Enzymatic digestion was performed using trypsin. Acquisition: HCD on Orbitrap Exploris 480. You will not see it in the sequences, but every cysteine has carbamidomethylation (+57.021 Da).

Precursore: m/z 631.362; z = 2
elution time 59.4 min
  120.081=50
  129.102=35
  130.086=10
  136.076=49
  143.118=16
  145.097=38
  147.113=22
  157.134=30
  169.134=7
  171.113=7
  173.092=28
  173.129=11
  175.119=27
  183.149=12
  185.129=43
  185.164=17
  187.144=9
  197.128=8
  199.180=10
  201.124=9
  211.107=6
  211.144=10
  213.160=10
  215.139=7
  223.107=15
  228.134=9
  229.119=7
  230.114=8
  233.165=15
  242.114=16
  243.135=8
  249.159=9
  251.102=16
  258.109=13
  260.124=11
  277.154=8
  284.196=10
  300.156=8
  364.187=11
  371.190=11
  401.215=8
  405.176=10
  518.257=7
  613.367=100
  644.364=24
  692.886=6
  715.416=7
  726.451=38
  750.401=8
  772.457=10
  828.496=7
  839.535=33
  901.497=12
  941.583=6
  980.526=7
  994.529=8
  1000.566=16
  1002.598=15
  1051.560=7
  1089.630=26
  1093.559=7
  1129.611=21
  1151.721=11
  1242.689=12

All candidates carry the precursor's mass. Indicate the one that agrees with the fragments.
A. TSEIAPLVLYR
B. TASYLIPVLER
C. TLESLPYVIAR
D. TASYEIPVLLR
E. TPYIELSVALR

Answer B: TASYLIPVLER. b and y ions matched: 1 for A, 8 for B, 2 for C, 6 for D and 1 for E.

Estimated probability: 99%
Annotated peaks: 136.076 -> immonium Y, 145.097 -> a2+, 173.092 -> b2+, 175.119 -> y1+, 242.114 -> b3-H2O+, 260.124 -> b3+, 364.187 -> internal SYL, 405.176 -> b4-H2O+, 518.257 -> b5-H2O+, 613.367 -> y5+, 726.451 -> y6+, 839.535 -> y7+, 1002.598 -> y8+, 1089.630 -> y9+